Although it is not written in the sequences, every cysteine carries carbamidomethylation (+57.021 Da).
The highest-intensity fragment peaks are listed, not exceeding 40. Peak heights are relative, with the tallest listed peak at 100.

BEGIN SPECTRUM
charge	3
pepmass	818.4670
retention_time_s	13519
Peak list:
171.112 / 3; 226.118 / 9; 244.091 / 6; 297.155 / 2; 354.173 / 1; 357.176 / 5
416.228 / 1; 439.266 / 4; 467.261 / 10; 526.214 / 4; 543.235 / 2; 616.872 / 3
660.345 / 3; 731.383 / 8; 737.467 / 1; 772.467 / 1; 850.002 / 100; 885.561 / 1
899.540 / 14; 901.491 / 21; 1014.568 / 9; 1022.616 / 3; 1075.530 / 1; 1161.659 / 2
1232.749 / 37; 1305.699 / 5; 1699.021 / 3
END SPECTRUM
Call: GIENELVPQAGLPLHLIQVSGLR, probability 90%
Calculated monoisotopic mass: 2452.3802 Da; Intensity explained: 78%; Cleavages seen: 8 of 22; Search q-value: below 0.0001; Species: Pseudomonas putida
Annotation: 171.11: b(2), 226.12: int(PQ), 244.09: int(EN), 297.16: int(PQA), 357.18: int(IEN), 467.26: int(PQAGL), 526.21: b(5)-17, 543.24: b(5), 616.87: y(11)^2+, 772.47: y(7), 850.00: y(16)^2+, 885.56: y(8), 899.54: y(17)^2+, 1022.62: y(9), 1232.75: y(11), 1699.02: y(16)

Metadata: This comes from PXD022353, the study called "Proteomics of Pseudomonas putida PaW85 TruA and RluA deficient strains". The biological source of the sample is Pseudomonas putida KT2440. Recorded for this sample: strain: PaW85 (KT2440 isogenic); material: whole cells; genotype: rluA deletion; medium: M9 glucose + casamino acids; time: mid-log phase. Digestion enzyme: trypsin. Instrument for these spectra: LTQ Orbitrap XL.